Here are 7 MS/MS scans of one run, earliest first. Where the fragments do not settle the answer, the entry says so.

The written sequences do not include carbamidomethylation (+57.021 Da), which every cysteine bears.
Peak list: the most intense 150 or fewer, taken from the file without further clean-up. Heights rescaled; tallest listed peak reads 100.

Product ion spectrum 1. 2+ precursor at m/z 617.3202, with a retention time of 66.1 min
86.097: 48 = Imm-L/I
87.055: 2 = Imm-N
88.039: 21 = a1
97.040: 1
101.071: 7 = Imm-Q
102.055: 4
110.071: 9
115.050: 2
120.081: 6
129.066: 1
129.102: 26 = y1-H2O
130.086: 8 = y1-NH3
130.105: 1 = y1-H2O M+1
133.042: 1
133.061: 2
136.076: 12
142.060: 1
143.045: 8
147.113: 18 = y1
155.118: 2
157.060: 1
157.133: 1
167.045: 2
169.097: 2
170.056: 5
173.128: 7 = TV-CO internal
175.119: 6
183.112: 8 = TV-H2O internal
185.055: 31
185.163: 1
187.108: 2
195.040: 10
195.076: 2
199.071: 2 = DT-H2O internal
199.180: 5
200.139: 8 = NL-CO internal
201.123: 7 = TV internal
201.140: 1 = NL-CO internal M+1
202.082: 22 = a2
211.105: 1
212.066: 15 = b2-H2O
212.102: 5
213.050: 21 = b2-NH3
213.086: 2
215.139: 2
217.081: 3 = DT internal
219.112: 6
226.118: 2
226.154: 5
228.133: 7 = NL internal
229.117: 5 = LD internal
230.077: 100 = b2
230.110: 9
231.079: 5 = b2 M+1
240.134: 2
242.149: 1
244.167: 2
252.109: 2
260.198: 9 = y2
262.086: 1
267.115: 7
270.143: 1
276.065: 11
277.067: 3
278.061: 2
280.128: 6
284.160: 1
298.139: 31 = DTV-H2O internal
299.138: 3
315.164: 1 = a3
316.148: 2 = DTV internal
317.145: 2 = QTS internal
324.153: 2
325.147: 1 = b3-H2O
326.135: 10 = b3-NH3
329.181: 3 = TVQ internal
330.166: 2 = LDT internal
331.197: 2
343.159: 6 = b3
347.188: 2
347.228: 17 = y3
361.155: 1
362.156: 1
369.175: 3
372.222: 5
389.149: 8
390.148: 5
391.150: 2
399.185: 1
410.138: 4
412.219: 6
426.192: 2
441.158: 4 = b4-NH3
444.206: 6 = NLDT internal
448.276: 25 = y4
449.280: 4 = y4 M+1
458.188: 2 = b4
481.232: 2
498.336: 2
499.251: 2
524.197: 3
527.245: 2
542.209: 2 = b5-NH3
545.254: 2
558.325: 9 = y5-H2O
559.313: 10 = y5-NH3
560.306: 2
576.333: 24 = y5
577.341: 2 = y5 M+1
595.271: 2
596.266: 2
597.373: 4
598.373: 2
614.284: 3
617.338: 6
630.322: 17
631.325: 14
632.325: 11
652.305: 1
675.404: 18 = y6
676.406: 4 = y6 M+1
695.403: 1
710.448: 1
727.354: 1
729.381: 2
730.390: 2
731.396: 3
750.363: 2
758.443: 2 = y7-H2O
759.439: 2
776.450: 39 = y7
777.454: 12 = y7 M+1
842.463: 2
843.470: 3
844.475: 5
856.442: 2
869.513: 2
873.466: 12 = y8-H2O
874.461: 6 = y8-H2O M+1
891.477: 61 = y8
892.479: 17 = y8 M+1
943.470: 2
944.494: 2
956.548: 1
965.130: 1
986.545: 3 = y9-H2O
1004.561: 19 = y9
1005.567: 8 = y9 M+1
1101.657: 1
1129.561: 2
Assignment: DNLDTVQTSLK, firm
From protein: EIF3M (MEDL_783, A0A8S3PUC6); Precursor neutral mass: 1232.626 Da

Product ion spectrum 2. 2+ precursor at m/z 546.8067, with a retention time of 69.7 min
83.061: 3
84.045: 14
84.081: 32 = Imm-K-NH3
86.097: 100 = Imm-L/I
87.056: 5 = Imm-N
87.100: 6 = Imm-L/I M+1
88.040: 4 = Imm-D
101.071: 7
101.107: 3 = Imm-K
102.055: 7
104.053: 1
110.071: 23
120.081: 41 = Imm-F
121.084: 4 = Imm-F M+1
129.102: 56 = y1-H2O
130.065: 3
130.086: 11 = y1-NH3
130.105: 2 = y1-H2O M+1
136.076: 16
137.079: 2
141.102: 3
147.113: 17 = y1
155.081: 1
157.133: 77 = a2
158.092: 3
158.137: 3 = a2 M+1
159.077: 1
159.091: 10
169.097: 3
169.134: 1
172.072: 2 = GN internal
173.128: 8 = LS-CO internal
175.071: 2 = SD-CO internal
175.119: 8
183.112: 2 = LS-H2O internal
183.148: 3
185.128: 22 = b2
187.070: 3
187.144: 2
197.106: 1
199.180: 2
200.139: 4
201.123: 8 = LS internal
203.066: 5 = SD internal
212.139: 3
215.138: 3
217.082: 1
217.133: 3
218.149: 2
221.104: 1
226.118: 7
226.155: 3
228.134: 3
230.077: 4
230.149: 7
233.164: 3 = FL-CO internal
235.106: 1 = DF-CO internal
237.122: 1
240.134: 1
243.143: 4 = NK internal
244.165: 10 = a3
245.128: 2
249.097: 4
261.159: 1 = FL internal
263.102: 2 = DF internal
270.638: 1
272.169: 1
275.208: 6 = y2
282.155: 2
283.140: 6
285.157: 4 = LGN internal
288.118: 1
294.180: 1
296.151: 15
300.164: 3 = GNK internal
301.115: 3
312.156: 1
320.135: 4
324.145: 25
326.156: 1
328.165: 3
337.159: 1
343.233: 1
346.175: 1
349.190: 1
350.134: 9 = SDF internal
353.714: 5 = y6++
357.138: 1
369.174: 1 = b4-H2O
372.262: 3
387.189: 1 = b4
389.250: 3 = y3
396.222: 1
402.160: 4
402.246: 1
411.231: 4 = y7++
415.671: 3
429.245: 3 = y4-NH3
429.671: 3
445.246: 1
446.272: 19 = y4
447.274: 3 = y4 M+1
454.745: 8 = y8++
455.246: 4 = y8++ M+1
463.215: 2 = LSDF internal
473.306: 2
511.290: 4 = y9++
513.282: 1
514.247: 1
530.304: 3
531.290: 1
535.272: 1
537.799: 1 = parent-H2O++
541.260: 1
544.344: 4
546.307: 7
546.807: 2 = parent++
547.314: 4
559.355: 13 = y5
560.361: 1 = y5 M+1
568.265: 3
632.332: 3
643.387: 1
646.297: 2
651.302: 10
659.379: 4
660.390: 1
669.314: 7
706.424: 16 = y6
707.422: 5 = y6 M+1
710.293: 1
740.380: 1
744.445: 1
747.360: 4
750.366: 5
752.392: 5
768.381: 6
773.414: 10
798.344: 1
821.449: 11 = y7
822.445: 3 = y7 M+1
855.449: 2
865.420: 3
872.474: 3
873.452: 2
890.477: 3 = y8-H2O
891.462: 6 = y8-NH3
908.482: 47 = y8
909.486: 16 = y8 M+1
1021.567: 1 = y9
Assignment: ALSDFLGNKK, fair / ALSDFIGNKK, speculative
I/L variants: identical fragment masses.
Precursor neutral mass: 1091.599 Da

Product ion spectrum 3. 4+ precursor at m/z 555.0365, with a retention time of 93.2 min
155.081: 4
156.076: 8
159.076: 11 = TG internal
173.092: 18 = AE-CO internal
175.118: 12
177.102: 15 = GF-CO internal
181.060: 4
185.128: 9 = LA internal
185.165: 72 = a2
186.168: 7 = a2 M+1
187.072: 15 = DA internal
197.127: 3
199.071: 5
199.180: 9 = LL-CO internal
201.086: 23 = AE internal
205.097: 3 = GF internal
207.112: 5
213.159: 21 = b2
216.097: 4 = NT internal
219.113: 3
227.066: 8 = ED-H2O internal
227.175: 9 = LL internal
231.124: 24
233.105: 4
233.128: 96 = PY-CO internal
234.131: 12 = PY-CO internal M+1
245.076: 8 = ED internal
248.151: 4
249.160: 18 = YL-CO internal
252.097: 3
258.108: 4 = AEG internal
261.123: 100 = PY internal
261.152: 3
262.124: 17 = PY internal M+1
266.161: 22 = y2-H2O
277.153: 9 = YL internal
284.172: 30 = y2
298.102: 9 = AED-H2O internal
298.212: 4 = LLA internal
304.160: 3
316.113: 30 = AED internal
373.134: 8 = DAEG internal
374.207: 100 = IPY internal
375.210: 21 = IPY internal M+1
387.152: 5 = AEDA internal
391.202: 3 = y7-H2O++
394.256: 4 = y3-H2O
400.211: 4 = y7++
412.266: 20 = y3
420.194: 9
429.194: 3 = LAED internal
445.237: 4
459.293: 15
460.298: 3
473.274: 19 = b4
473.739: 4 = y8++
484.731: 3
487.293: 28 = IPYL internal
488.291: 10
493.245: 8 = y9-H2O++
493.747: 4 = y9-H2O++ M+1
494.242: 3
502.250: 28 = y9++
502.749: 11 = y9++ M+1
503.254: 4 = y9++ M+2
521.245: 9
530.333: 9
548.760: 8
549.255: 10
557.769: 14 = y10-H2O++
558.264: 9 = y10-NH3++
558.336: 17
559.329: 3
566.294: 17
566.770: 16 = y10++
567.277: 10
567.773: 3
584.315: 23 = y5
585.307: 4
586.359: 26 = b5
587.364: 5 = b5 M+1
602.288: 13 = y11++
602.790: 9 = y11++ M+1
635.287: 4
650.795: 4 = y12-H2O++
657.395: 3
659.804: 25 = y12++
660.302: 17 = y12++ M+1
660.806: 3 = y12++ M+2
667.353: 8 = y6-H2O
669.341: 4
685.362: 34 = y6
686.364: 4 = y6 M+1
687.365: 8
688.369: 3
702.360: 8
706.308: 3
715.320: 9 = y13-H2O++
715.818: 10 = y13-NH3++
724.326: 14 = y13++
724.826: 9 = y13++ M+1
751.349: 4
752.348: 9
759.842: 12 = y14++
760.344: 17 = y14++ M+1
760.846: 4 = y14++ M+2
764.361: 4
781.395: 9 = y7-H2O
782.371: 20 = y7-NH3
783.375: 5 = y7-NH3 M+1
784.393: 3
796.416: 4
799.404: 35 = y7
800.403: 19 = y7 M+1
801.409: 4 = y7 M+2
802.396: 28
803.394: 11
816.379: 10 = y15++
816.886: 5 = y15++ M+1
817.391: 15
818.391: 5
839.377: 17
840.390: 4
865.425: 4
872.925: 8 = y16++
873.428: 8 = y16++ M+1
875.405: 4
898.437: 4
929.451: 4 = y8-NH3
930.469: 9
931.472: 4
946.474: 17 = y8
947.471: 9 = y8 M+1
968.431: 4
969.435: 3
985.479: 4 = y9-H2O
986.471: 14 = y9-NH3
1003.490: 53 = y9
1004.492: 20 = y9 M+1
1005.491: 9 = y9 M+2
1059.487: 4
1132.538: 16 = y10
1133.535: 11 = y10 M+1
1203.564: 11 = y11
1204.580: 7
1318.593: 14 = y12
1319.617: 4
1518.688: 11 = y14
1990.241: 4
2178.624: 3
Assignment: VIPYLLAEDAEGFNTGDKHK, firm
From protein: ABCC9 (MEDL_63828, A0A8S3VBW3); Precursor neutral mass: 2216.117 Da

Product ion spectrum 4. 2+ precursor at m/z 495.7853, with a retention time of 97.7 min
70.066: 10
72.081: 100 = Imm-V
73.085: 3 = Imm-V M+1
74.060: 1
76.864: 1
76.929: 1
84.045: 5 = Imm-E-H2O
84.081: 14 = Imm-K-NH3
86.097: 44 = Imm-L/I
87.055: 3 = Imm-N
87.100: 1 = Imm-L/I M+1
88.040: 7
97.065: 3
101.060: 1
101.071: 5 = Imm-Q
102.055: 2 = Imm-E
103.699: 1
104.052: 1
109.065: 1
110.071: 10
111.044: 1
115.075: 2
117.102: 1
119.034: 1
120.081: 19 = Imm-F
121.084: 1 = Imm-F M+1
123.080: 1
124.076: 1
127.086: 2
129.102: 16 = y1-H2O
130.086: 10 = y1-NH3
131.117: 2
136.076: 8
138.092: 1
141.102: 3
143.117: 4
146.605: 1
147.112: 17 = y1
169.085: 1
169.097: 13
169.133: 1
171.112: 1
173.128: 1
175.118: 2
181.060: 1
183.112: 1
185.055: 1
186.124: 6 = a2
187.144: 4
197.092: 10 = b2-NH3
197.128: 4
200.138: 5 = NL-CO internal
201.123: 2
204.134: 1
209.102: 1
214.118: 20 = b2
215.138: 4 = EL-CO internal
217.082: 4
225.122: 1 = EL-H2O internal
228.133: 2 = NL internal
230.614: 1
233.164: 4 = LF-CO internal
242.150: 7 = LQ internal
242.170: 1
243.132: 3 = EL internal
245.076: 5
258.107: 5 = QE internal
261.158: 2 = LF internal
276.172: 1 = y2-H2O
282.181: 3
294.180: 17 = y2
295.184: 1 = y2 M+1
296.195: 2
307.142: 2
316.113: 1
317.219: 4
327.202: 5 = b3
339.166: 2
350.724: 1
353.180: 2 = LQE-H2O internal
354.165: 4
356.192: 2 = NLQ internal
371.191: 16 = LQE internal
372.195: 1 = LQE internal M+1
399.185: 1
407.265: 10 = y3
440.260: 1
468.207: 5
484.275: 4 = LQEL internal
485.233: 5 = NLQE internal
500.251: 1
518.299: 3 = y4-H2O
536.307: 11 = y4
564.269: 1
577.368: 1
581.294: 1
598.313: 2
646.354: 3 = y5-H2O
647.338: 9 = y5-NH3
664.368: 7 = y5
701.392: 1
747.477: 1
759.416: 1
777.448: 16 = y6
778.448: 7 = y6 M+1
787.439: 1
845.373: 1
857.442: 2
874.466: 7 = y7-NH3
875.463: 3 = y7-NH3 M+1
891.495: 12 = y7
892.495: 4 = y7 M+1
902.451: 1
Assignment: VNLQELFK, firm
Precursor neutral mass: 989.556 Da

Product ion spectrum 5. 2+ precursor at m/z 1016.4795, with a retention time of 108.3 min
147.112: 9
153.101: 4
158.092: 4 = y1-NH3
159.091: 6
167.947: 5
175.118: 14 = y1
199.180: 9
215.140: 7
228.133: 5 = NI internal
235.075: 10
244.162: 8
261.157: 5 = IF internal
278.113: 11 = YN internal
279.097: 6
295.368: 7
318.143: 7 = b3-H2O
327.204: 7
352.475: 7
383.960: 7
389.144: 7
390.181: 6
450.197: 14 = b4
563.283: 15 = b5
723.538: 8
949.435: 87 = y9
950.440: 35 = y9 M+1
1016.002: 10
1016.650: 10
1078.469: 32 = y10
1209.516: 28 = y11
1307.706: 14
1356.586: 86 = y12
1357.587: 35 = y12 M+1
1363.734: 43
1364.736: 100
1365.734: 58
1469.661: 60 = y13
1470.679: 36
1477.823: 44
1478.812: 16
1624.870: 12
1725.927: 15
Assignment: ATYNIIFMEPSPEGGSYR, good
From protein: Fascin (MEDL_43946, A0A8S3TBM3); Precursor neutral mass: 2030.944 Da

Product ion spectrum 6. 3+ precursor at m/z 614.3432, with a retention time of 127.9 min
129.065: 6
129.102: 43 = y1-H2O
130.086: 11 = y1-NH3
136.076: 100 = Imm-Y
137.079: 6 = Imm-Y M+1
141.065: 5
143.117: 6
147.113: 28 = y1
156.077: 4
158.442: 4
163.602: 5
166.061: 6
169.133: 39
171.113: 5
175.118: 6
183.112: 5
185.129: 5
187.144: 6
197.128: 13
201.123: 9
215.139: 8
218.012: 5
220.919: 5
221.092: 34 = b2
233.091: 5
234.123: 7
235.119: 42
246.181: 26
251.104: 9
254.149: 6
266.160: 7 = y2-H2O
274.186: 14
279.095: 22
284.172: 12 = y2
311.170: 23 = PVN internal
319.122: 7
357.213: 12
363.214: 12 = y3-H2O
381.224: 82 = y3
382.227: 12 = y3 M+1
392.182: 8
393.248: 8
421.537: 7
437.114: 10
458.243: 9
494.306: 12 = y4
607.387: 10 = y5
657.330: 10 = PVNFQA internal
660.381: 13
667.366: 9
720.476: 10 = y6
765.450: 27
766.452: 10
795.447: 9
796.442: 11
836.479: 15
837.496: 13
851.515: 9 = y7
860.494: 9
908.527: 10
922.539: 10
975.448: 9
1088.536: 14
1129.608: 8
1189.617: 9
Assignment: YGLPVNFQAMLLLPHK, firm
From protein: V-type proton ATPase subunit C (MEDL_39104, A0A8S3T543); Precursor neutral mass: 1840.008 Da

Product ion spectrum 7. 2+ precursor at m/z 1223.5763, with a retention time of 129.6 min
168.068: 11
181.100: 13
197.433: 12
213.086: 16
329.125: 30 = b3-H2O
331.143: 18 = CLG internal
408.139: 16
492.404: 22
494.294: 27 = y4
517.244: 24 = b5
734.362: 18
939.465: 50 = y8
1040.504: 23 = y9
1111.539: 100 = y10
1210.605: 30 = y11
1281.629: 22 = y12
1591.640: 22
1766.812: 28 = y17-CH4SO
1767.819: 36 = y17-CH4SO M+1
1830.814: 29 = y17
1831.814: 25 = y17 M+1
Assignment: VSCLGVTEDGM[+15.9949]AVATGSWDSFLK, good
From protein: Guanine nucleotide-binding protein subunit beta (MEDL_43273, A0A8S3TNI9); Precursor neutral mass: 2445.138 Da

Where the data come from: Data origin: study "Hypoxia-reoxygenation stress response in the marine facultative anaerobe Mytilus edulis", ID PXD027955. Sample: Mytilus edulis. The enzyme used for digestion was trypsin. The mass spectrometer was Q Exactive.